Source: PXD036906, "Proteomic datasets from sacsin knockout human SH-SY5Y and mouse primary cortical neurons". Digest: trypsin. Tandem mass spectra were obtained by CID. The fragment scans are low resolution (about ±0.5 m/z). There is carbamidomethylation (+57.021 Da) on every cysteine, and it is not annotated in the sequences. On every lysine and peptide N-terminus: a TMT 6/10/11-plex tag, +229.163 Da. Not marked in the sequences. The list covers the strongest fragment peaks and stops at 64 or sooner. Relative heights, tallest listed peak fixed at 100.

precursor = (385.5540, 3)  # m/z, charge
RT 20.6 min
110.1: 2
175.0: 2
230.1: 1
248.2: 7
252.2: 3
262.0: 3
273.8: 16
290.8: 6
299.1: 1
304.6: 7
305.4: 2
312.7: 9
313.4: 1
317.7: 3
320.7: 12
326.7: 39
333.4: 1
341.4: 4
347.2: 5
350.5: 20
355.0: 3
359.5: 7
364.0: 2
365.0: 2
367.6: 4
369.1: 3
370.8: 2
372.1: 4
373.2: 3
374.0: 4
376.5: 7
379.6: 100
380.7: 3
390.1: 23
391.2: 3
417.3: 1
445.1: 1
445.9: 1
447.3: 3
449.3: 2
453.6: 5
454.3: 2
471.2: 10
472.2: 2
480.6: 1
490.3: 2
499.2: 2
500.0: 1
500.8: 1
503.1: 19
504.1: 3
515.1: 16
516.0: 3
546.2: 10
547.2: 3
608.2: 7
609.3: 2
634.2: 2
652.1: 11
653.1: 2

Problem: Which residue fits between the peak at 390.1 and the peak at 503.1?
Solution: A gap of 113.0 fits leucine or isoleucine (L/I), residue mass 113.1.

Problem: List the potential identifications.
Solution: VADHIQSR
P(correct): 98%

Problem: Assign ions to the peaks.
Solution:
110.1	imm(H)
262.0	y2
320.7	y5++
326.7	b4++
379.6	precursor-H2O+++
390.1	y3
391.2	y3 isotope
447.3	b6++
503.1	y4
504.1	y4 isotope
515.1	b3
516.0	b3 isotope
652.1	b4
653.1	b4 isotope

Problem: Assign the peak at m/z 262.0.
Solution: The peak at m/z 262.0 is the ion y2, which here means the last 2 residues (SR), charge 1+.

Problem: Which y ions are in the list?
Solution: y2, y3, y4 and y5.

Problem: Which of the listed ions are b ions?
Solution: b3, b4 and b6.

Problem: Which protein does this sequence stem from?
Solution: 6-phosphofructo-2-kinase/fructose-2,6-bisphosphatase 4 (Pfkfb4, Q6DTY7), residues 230 to 237.